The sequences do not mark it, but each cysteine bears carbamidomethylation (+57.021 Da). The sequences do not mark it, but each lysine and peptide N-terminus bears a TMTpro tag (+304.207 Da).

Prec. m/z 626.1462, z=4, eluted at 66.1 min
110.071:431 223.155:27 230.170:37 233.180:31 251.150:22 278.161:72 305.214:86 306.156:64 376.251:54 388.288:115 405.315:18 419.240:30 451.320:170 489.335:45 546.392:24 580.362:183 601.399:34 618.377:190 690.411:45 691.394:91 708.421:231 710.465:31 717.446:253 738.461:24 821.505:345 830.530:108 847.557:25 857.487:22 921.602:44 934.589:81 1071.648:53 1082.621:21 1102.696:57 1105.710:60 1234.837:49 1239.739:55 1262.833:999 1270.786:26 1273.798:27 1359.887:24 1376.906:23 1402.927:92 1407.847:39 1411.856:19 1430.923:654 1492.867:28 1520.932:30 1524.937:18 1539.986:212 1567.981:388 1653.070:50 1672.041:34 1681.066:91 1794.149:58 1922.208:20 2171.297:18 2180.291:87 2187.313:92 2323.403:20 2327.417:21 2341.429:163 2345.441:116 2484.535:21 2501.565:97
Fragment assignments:
| m/z | ion |
|---|---|
| 451.320 | y1 +K |
| 580.362 | y2 +E |
| 708.421 | y3 +Q |
| 821.505 | y4 +L |
| 934.589 | y5 +I |
| 1071.648 | y6 +H |
| 1239.739 | y8 +PA |
| 1672.041 | y9 +K |
| 376.251 | b1 +A |
| 489.335 | b2 +L |
| 618.377 | b3 +E |
| 717.446 | b4 +V |
| 830.530 | b5 +I |
| 1262.833 | b6 +K |
| 1359.887 | b7 +P |
| 1430.923 | b8 +A |
| 1567.981 | b9 +H |
| 1681.066 | b10 +I |
| 1794.149 | b11 +L |
| 1922.208 | b12 +Q |
| 690.411 | y3-18 |
| 691.394 | y3-17 |
| 1234.837 | a6 |
| 1402.927 | a8 |
| 1539.986 | a9 |
| 1653.070 | a10 |
| 2501.565 | precursor |
| 223.155 | internal HI-28 |
| 251.150 | internal HI |
| 306.156 | internal PAH |
| 419.240 | internal PAHI |
| 546.392 | internal IK |
| 601.399 | internal KPA |
| 738.461 | internal KPAH |
| 110.071 | imm. H |
| 305.214 | cleaved tag |
Peptide call: ALEVIKPAHILQEK
Confidence in the match: 0.99
PTMs: only the fixed ones; Mass error: -0.2 ppm; Intensity explained: 81%; Protein's organism: Rattus norvegicus; Measured neutral mass: 2500.556 Da

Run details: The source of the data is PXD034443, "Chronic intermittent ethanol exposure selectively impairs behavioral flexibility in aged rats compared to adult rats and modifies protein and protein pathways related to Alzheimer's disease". Origin (species): Rattus norvegicus. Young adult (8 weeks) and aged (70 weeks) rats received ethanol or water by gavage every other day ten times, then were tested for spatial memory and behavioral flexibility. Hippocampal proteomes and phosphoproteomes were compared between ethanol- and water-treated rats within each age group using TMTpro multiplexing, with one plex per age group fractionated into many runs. Digestion: trypsin. Acquired on Q Exactive HF.